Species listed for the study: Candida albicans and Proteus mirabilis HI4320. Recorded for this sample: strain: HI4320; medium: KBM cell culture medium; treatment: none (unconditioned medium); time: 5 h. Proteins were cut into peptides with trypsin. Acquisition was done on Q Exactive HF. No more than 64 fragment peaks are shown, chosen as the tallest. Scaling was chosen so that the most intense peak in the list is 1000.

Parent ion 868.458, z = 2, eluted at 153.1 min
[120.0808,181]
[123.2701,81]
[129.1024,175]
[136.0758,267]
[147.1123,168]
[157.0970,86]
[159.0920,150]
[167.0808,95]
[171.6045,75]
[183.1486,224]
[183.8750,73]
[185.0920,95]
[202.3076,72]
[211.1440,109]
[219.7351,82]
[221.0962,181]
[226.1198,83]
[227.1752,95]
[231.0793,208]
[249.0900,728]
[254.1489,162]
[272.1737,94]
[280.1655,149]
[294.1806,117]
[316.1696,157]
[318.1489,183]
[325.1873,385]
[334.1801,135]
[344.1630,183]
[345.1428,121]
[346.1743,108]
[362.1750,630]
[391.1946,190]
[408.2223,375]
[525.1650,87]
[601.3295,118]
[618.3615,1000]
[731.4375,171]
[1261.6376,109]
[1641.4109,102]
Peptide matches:
  M(+15.99)TILWSEQLPINFK - 0.99
Monoisotopic mass: 1734.9015 Da | Explained intensity: 73% | Precursor neutral mass: 1734.901 Da | Termini: one end was not made by the enzyme
Marked peaks: 147.1123: y_1 +K | 294.1806: y_2 +F | 408.2223: y_3 +N | 618.3615: y_5 +PI | 731.4375: y_6 +L | 1261.6376: y_10 | 249.0900: b_2 +M(+15.99)T | 362.1750: b_3 +I | 129.1024: y_1-H2O | 391.1946: y_3-NH3 | 601.3295: y_5-NH3 | 185.0920: b_2-CH4SO | 231.0793: b_2-H2O | 344.1630: b_3-H2O | 221.0962: a_2 | 334.1801: a_3 | 183.1486: internal LP-CO | 211.1440: internal LP | 227.1752: internal IL | 325.1873: internal PIN | 120.0808: Imm-F | 159.0920: Imm-W